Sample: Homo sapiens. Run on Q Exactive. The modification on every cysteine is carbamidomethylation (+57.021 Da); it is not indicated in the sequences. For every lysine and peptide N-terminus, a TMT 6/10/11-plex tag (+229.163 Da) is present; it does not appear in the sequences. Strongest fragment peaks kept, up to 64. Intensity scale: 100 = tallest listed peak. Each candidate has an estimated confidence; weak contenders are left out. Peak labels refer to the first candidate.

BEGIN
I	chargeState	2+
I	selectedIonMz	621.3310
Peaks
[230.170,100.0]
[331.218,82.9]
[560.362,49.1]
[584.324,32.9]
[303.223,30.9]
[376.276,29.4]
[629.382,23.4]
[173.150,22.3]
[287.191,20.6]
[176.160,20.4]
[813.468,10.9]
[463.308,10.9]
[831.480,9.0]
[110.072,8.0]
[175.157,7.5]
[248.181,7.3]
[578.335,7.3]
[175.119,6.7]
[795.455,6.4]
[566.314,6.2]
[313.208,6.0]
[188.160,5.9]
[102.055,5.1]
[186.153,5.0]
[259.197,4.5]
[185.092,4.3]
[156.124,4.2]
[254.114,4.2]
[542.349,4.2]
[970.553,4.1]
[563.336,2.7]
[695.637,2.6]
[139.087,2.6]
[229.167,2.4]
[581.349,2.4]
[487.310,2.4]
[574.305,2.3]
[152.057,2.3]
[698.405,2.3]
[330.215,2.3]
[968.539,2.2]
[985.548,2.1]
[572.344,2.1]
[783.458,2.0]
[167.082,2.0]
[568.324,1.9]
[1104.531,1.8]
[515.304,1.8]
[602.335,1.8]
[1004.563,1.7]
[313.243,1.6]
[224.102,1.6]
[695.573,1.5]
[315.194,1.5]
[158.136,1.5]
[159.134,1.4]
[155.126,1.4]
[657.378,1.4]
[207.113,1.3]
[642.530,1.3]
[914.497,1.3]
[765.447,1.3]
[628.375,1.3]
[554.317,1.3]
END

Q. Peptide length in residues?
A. Residue count: 7.

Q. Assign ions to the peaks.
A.
376.276	y1
463.308	y2
560.362	y3
331.218	b1
515.304	b3
542.349	y3-H2O
629.382	y4-H3PO4
315.194	y4-H3PO4++
813.468	y6-H3PO4
584.324	b4-H3PO4
303.223	a1
487.310	a3
572.344	precursor-H3PO4++
167.082	internal PS-H2O
185.092	internal PS
230.170	intact tag

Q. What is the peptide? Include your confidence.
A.
* TPSS(ph)PSK | almost certain